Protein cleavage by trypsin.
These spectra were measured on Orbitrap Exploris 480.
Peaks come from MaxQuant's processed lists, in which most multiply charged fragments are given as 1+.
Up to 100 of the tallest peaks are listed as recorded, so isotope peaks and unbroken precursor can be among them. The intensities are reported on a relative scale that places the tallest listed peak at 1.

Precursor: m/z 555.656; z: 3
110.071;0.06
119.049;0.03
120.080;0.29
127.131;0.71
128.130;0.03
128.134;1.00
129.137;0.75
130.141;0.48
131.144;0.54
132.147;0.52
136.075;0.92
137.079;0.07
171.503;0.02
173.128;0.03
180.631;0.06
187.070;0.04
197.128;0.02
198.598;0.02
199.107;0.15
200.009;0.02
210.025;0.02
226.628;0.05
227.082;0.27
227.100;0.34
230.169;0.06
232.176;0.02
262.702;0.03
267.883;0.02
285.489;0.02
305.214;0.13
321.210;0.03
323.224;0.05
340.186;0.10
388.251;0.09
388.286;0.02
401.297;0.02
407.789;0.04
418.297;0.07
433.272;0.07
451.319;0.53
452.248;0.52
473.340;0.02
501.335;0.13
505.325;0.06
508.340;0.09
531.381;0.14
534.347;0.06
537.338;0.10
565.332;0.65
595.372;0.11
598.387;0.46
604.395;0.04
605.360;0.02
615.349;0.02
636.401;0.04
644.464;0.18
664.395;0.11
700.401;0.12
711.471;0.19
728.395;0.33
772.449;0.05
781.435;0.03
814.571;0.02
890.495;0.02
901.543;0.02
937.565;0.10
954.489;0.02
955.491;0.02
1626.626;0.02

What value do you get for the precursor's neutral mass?
Using (m/z − 1.00728) × 3, the mass is 1663.946 Da.

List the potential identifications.
(tmtpro)-M(ox)LYPELFK(tmtpro) (0.99)

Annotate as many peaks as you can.
120.080 [immonium F]; 127.131 [tag reporter]; 128.130 [tag reporter]; 128.134 [tag reporter]; 129.137 [tag reporter]; 130.141 [tag reporter]; 131.144 [tag reporter]; 132.147 [tag reporter]; 136.075 [immonium Y]; 137.079 [immonium Y+i]; 199.107 [internal-PE-28]; 227.100 [internal-PE]; 305.214 [cleaved tag]; 340.186 [internal-PEL]; 451.319 [y1]; 452.248 [b1]; 501.335 [b2-64]; 537.338 [a2]; 565.332 [b2]; 598.387 [y2]; 664.395 [b3-64]; 700.401 [a3]; 711.471 [y3]; 728.395 [b3]; 890.495 [b5-64]; 937.565 [y5]; 954.489 [b5]; 955.491 [b5+i]

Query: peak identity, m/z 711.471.
Assignment for m/z 711.471: y3, i.e. the last 3 residues (LFK), charge 1+.

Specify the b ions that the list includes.
b1, b2, b3 and b5.

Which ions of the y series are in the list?
y1, y2, y3 and y5.